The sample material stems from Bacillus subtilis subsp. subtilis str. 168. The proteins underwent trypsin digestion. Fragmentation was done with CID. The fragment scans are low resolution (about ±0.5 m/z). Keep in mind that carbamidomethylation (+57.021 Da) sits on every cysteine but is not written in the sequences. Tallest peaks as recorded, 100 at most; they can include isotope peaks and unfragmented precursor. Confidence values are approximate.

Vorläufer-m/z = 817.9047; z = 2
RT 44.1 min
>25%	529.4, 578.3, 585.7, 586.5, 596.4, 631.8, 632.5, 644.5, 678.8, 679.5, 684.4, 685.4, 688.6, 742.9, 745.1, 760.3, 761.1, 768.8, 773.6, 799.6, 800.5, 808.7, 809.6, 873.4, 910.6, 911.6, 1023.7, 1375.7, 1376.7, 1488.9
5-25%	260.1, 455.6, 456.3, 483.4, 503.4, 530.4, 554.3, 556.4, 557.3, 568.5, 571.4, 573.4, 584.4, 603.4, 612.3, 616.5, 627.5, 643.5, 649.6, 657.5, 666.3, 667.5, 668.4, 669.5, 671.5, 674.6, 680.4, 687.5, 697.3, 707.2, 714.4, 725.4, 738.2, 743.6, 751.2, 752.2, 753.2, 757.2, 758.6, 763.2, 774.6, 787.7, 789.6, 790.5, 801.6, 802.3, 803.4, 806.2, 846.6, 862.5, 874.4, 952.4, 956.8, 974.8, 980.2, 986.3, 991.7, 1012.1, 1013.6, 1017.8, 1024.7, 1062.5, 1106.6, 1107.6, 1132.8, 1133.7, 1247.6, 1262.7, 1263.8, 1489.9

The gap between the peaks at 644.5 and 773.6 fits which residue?
gap=129.1; residue=glutamate (E); residue mass=129.0

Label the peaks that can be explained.
y12(2+): 760.3
y7: 910.6
y8: 1023.7
y7+i: 911.6
y6: 773.6
y4: 529.4
precursor-H2O(2+): 808.7
y5: 644.5
b6: 725.4
y8+i: 1024.7
b9: 1106.6
y6+i: 774.6
y4+i: 530.4
y10(2+): 643.5
b9+i: 1107.6
b5: 612.3
b7: 862.5

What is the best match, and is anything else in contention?
DYADFLHEDLKIR
P(correct): 0.99
Alternatives: none close

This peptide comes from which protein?
Small ribosomal subunit protein uS3 (rpsC, P21465), residues 27 to 39.

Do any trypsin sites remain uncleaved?
Uncut after K11; total 1.

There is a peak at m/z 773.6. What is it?
That's y6 at m/z 773.6, in other words the last 6 residues (EDLKIR), charge 1+.